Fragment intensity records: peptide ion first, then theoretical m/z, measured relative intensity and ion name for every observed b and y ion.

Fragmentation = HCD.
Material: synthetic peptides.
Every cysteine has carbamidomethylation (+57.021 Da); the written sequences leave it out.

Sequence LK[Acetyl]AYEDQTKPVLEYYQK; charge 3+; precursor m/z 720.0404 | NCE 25
147.113 / 1 = y1,
275.171 / 1 = y2,
284.197 / 21 = b2,
355.234 / 7 = b3,
438.235 / 1 = y3,
518.297 / 1 = b4,
520.277 / 3 = y8^2+,
584.324 / 2 = y9^2+,
601.298 / 2 = y4,
698.877 / 3 = y11^2+,
730.341 / 1 = y5,
756.391 / 4 = y12^2+,
762.367 / 1 = b6,
779.412 / 1 = b13^2+,
820.912 / 6 = y13^2+,
843.425 / 2 = y6,
860.943 / 2 = b14^2+,
890.425 / 1 = b7,
902.444 / 25 = y14^2+,
937.962 / 100 = y15^2+,
991.473 / 2 = b8,
1023.015 / 11 = y16^2+,
1039.546 / 16 = y8,
1167.641 / 1 = y9

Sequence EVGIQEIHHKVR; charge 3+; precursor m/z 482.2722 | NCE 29
175.119 / 6 = y1,
229.118 / 2 = b2,
270.174 / 2 = y4^2+,
274.187 / 2 = y2,
338.704 / 10 = y5^2+,
395.246 / 9 = y6^2+,
402.282 / 6 = y3,
459.767 / 18 = y7^2+,
523.796 / 56 = y8^2+,
539.341 / 16 = y4,
580.338 / 6 = y9^2+,
608.849 / 100 = y10^2+,
658.383 / 2 = y11^2+,
676.400 / 13 = y5,
789.484 / 4 = y6,
918.527 / 6 = y7,
1046.585 / 2 = y8

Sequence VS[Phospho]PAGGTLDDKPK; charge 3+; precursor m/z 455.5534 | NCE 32
147.113 / 19 = y1,
186.634 / 2 = y3^2+,
244.166 / 54 = y2,
267.074 / 15 = b2,
301.661 / 8 = y5^2+,
358.203 / 8 = y6^2+,
372.261 / 21 = y3,
437.237 / 3 = y8^2+,
465.748 / 10 = y9^2+,
487.287 / 32 = y4,
549.793 / 18 = y11^2+,
602.314 / 100 = y5,
715.398 / 28 = y6,
816.446 / 7 = y7,
873.468 / 10 = y8,
930.489 / 44 = y9,
1001.526 / 31 = y10

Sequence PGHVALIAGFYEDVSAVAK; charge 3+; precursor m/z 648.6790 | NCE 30
147.113 / 20 = y1,
155.081 / 7 = b2,
218.150 / 14 = y2,
292.140 / 11 = b3,
317.218 / 12 = y3,
344.711 / 14 = b7^2+,
388.255 / 13 = y4,
391.209 / 10 = b4,
462.246 / 26 = b5,
475.287 / 27 = y5,
491.248 / 21 = y9^2+,
564.782 / 9 = y10^2+,
574.356 / 18 = y6,
575.330 / 72 = b6,
688.414 / 30 = b7,
689.383 / 66 = y7,
759.451 / 18 = b8,
816.473 / 87 = b9,
818.425 / 100 = y8,
963.541 / 50 = b10,
981.489 / 67 = y9,
1128.557 / 13 = y10,
1185.579 / 20 = y11,
1256.616 / 14 = y12

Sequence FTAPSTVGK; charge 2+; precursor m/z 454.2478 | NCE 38
147.113 / 16 = y1,
204.134 / 49 = y2,
249.123 / 18 = b2,
294.671 / 33 = y6^2+,
303.203 / 41 = y3,
404.250 / 30 = y4,
491.282 / 38 = y5,
588.335 / 100 = y6,
659.372 / 45 = y7,
760.420 / 12 = y8

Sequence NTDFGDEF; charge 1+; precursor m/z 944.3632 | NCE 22
216.098 / 32 = b2,
295.129 / 3 = y2,
331.125 / 40 = b3,
410.156 / 3 = y3,
467.177 / 6 = y4,
478.193 / 48 = b4,
535.215 / 23 = b5,
614.246 / 61 = y5,
650.242 / 53 = b6,
729.273 / 33 = y6,
779.284 / 100 = b7,
830.320 / 12 = y7